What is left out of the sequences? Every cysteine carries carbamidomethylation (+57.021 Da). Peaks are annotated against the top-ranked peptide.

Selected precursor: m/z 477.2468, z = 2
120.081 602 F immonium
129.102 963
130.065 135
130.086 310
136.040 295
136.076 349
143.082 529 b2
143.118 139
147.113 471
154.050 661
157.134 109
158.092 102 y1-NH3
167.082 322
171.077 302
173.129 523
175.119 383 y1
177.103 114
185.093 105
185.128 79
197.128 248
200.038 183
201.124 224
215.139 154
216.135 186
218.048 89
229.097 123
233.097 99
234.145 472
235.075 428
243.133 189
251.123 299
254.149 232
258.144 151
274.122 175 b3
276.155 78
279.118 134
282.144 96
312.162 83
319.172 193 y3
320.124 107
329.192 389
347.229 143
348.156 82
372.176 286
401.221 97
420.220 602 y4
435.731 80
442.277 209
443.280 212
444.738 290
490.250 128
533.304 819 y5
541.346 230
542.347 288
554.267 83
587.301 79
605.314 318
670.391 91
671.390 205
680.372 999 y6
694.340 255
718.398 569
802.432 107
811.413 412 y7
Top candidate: AAMFLTGSR
Confidence: 0.99
Modified residues: none | Formula: C41H68N12O12S | Precursor mass error: -1.0 ppm | Share of listed intensity explained: 28% | Observed mass: 952.479 Da

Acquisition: The sample: organism: Metallosphaera javensis; material: whole cells; treatment: none (host monoculture). Digestion of the proteins employed trypsin. Precursors were fragmented using HCD; instrument: Orbitrap Exploris 480.